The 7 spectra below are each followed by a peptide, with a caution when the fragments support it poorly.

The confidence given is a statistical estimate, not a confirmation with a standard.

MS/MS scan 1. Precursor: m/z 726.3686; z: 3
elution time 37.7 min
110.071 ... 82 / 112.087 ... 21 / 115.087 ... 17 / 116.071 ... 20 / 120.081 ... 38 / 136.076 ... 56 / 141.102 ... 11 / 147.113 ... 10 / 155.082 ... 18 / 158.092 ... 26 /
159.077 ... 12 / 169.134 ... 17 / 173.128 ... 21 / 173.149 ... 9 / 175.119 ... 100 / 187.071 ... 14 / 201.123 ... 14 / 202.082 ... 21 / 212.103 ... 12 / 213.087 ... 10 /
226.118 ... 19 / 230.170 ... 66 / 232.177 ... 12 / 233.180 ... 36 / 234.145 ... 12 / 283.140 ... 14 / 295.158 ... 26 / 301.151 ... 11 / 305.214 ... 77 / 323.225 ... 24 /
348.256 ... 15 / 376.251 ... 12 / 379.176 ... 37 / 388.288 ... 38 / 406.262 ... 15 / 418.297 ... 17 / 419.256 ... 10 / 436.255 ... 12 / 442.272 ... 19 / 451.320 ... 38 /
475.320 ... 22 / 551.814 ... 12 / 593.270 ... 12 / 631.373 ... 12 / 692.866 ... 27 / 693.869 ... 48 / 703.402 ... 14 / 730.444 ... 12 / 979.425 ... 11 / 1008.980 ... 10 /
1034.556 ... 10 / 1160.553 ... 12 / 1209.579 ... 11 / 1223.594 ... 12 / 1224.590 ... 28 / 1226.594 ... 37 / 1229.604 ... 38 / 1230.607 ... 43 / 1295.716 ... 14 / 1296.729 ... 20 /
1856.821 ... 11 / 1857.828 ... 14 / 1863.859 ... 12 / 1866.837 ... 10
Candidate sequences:
  [+304.2071]-MNESK[+304.2071]AWEVDTCR (0.70)
Labelled peaks: 175.119 [y(1)], 305.214 [cleaved tag], 379.176 [y(3)], 158.092 [y(1)-NH3], 112.087 [immonium R-NH3], 436.255 [b(1)], 593.270 [y(5)], 979.425 [y(8)]

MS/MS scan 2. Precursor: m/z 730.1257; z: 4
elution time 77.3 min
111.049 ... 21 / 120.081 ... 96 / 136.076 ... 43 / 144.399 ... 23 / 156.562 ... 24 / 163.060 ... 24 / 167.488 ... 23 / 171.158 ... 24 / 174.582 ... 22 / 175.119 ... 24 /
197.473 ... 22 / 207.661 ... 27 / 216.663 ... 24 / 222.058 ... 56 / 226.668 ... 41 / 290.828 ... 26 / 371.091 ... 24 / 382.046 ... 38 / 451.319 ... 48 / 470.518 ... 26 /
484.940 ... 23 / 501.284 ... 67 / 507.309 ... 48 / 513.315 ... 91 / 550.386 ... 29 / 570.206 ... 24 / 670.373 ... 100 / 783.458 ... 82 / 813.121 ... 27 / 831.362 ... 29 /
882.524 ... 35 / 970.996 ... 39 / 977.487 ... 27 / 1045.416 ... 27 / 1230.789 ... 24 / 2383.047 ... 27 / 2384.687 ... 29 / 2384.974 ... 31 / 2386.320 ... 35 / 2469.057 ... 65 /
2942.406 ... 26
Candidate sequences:
  [+304.2071]-TTYLVLDEADRMLDMGFEPQIR (0.90)
Formula: C122[13C]7H206N30[15N]2O40S2 | Calculated monoisotopic mass: 2916.4686 Da | Bond coverage: 7 of 21 | Stretches of unproven order: T1-T2, L6-D14, M15-E18, P19-I21
Labelled peaks: 670.373 [b(3)], 120.081 [immonium F], 513.315 [y(4)], 783.458 [b(4)], 507.309 [b(2)], 136.076 [immonium Y], 970.996 [b(14)^2+], 882.524 [b(5)], 977.487 [y(8)], 175.119 [y(1)]

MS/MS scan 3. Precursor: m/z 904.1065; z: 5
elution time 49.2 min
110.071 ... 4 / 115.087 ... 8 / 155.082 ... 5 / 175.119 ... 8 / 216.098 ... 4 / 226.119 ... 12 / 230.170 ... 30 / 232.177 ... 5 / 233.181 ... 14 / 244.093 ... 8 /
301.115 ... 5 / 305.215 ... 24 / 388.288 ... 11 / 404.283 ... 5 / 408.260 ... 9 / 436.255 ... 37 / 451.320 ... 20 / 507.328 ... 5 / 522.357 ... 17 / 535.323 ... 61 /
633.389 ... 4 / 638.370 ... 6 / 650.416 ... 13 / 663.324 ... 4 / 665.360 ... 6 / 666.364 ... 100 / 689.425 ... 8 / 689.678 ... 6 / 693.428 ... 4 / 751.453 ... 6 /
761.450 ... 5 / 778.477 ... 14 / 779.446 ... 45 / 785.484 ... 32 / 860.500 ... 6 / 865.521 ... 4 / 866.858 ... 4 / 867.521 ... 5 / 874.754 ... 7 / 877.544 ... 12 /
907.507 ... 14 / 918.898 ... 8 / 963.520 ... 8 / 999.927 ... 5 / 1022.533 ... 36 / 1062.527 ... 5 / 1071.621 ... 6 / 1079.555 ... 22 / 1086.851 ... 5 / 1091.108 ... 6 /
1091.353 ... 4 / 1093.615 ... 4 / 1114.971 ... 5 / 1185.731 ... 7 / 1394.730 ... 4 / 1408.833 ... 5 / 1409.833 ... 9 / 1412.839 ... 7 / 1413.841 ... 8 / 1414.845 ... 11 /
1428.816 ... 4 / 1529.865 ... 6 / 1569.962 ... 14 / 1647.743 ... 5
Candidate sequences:
  [+304.2071]-MVMIQDGPQNTGADK[+304.2071]PLRITGDPYK[+304.2071]VQQAK[+304.2071] (0.99)
Formula: C174[13C]28H335N45[15N]8O57S2 | Calculated monoisotopic mass: 4515.5088 Da | Bond coverage: 16 of 29 | Stretches of unproven order: P8-Q9, N10-T11, G12-D14, K15-D22, P23-K25
Labelled peaks: 666.364 [b(3)], 535.323 [b(2)], 779.446 [b(4)], 436.255 [b(1)], 1022.533 [b(6)], 785.484 [y(8)^2+], 305.215 [cleaved tag], 1079.555 [b(7)], 451.320 [y(1)], 522.357 [y(2)], 907.507 [b(5)], 778.477 [y(4)], 1569.962 [y(8)], 650.416 [y(3)], 226.119 [int(PQ)], 877.544 [y(5)], 408.260 [a(1)], 918.898 [y(16)^3+], 244.093 [int(QD)], 751.453 [a(4)], 1071.621 [y(21)^3+], 638.370 [a(3)], 999.927 [y(19)^3+], 155.082 [int(GP)], 507.328 [a(2)], 1062.527 [b(7)-NH3], 301.115 [int(QDG)], 633.389 [y(3)-NH3], 693.428 [int(PYK[+304.2071])], 216.098 [int(NT)]

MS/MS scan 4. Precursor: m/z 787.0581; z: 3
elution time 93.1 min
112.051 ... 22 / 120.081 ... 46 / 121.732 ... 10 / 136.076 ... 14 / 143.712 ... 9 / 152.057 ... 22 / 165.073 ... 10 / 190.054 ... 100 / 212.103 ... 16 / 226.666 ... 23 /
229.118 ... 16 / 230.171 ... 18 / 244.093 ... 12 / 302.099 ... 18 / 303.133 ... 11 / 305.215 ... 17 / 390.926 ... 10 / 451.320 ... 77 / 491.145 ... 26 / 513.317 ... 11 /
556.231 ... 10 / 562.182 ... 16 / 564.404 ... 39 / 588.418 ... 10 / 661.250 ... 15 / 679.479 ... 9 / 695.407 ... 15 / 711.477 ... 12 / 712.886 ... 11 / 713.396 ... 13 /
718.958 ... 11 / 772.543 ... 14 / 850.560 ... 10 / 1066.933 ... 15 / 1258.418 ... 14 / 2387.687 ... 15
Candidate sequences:
  [+42.0106]-M[+15.9949]EGDAVEAIVEESETFIK[+304.2071] (0.90)
Formula: C96[13C]7H164N20[15N]2O38S | Calculated monoisotopic mass: 2358.1473 Da | Bond coverage: 7 of 17 | Stretches of unproven order: E2-D4, E7-T15
Labelled peaks: 190.054 [b(1)], 451.320 [y(1)], 120.081 [immonium F], 564.404 [y(2)], 491.145 [b(4)], 302.099 [int(EGD)], 305.215 [cleaved tag], 229.118 [int(VE)], 562.182 [b(5)], 661.250 [b(6)], 244.093 [int(GDA)], 711.477 [y(3)]

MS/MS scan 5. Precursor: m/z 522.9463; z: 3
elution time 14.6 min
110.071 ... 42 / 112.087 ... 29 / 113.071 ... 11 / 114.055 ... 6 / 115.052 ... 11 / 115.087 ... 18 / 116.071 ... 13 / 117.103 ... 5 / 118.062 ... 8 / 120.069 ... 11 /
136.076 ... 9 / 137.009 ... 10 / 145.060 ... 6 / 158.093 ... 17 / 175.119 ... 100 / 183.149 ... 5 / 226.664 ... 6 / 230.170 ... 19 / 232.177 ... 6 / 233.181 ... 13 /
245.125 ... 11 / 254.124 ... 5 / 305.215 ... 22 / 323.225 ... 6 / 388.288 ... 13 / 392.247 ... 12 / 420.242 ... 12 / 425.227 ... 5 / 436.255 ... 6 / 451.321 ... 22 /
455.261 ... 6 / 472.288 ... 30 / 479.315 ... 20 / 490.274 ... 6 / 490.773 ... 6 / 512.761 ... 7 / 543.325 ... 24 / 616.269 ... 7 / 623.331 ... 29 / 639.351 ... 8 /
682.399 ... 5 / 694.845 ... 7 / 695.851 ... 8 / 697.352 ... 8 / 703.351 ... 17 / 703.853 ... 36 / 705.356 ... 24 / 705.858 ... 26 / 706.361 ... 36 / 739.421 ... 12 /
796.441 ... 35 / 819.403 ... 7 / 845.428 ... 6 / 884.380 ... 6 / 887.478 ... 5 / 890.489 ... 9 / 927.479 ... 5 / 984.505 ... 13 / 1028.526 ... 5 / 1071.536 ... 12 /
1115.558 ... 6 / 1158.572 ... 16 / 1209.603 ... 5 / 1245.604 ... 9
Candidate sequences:
  [+304.2071]-SSSGMGGRAPLSR (0.90)
Formula: C57[13C]7H112N20[15N]2O21S | Calculated monoisotopic mass: 1565.8269 Da | Bond coverage: 5 of 12 | Stretches of unproven order: S2-G4, M5-R8, P10-S12
Labelled peaks: 175.119 [y(1)], 796.441 [y(8)-NH3], 472.288 [y(4)], 112.087 [immonium R-NH3], 623.331 [b(4)], 543.325 [y(5)], 305.215 [cleaved tag], 158.093 [y(1)-NH3], 1158.572 [y(12)-NH3], 984.505 [y(10)-NH3], 739.421 [y(7)-NH3], 392.247 [b(1)], 1071.536 [y(11)-NH3], 245.125 [y(2)-NH3], 512.761 [b(8)^2+], 455.261 [y(4)-NH3], 927.479 [y(9)-NH3], 682.399 [y(6)-NH3]

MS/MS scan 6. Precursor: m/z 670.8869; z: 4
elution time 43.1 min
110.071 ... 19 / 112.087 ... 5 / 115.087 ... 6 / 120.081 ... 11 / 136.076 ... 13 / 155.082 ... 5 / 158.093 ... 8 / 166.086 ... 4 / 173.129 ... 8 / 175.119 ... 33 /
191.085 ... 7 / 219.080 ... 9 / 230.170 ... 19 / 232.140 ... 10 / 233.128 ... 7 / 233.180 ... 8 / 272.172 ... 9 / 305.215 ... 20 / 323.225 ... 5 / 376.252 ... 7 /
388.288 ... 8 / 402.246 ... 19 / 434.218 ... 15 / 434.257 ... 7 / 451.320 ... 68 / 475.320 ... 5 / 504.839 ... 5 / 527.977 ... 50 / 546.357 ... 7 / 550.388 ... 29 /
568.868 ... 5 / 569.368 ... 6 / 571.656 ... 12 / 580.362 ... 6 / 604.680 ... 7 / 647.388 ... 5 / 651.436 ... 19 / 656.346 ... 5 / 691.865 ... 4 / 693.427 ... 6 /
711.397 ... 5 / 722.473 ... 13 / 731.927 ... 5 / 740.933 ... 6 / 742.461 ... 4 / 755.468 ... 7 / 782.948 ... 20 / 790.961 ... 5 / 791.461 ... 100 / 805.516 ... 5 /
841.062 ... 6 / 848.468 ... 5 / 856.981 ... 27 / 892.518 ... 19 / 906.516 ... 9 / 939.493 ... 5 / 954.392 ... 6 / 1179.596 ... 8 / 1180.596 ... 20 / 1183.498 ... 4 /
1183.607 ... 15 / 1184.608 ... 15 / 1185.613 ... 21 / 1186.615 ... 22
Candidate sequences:
  [+304.2071]-GRLNRLPAAGVGDMVM[+15.9949]ATVK[+304.2071] (0.90)
Formula: C103[13C]14H204N30[15N]4O32S2 | Calculated monoisotopic mass: 2679.5173 Da | Bond coverage: 7 of 19 | Stretches of unproven order: G1-D13
Labelled peaks: 791.461 [b(13)^2+], 451.320 [y(1)], 527.977 [b(13)^3+], 550.388 [y(2)], 856.981 [b(14)^2+], 782.948 [b(13)-NH3^2+], 305.215 [cleaved tag], 651.436 [y(3)], 722.473 [y(4)], 571.656 [b(14)^3+], 219.080 [int(M[+15.9949]A)], 906.516 [b(15)^2+], 604.680 [b(15)^3+], 191.085 [int(M[+15.9949]A-CO)], 848.468 [b(14)-NH3^2+], 805.516 [y(5)-CH4SO], 647.388 [b(10)-NH3^2+], 112.087 [immonium R-NH3]

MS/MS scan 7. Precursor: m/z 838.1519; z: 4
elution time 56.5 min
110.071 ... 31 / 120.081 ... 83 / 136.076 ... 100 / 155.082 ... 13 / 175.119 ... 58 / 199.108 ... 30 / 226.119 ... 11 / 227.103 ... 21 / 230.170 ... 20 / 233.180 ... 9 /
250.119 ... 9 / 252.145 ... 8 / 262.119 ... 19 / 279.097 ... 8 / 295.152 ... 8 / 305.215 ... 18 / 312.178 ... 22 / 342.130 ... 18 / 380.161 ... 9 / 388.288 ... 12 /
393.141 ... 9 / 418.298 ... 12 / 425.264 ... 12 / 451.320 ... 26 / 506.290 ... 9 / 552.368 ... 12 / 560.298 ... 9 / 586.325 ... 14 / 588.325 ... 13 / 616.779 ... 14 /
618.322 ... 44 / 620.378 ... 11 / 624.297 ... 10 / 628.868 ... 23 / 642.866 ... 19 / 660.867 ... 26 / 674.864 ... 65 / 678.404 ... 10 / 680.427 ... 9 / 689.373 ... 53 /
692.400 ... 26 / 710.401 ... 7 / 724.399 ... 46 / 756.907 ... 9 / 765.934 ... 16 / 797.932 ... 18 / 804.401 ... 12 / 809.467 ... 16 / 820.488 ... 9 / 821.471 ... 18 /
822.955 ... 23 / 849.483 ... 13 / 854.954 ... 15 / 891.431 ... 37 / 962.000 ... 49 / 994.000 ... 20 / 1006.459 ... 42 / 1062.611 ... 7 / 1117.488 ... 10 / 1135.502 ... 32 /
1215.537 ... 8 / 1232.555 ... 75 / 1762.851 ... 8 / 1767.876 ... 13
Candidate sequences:
  [+304.2071]-GM[+15.9949]DIERVNIVFNYDMPEDSDTYLHR (0.99)
Formula: C139[13C]7H222N36[15N]2O48S2 | Calculated monoisotopic mass: 3348.5716 Da | Bond coverage: 17 of 24 | Stretches of unproven order: G1-D3, I4-N8, Y13-D14
Labelled peaks: 136.076 [immonium Y], 120.081 [immonium F], 1232.555 [y(10)], 674.864 [b(9)^2+], 175.119 [y(1)], 689.373 [y(5)], 724.399 [b(10)^2+], 618.322 [b(8)^2+], 1006.459 [y(8)], 891.431 [y(7)], 1135.502 [y(9)], 110.071 [immonium H], 199.108 [int(PE-CO)], 312.178 [y(2)], 227.103 [int(PE)], 994.000 [b(14)^2+], 262.119 [int(FN)], 342.130 [int(PED)], 305.215 [cleaved tag], 797.932 [b(11)^2+], 854.954 [b(12)^2+], 616.779 [y(10)^2+], 588.325 [y(4)], 804.401 [y(6)], 425.264 [y(3)], 1117.488 [y(9)-H2O], 624.297 [b(3)], 560.298 [b(3)-CH4SO], 393.141 [int(NYD)], 1215.537 [y(10)-NH3], 295.152 [y(2)-NH3], 279.097 [int(YD)]

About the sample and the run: The biological material was derived from Homo sapiens. The sample: strain: LNCaP; material: nuclear lysate. enzyme=trypsin. The spectra come from Orbitrap Exploris 480, and fragmentation was by HCD.